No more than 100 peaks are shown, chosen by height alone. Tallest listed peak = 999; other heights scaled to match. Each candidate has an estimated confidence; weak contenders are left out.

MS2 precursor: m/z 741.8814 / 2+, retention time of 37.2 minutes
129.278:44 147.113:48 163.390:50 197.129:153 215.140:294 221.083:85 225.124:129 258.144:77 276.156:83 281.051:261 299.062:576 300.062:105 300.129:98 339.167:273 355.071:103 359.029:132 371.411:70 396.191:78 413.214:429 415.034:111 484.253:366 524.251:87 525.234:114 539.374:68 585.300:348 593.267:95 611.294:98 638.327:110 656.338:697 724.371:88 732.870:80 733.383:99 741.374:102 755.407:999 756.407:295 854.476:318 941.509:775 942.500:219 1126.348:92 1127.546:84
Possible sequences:
1. EINGQSVVATAHEK (99%)
Calculated monoisotopic mass: 1481.7474 Da
Error: +0.6 ppm
Explained intensity: 67%
Peak assignments: 147.11 [y1]; 276.16 [y2]; 413.21 [y3]; 484.25 [y4]; 585.30 [y5]; 656.34 [y6]; 755.41 [y7]; 854.48 [y8]; 941.51 [y9]; 258.14 [y2-H2O]; 638.33 [y6-H2O]; 225.12 [b2-H2O]; 339.17 [b3-H2O]; 396.19 [b4-H2O]; 524.25 [b5-H2O]; 525.23 [b5-NH3]; 215.14 [a2]; 300.13 [internal NGQ]; 756.41 [y7 iso1]

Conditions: Source organism: Homo sapiens. Ion dissociation was performed by HCD.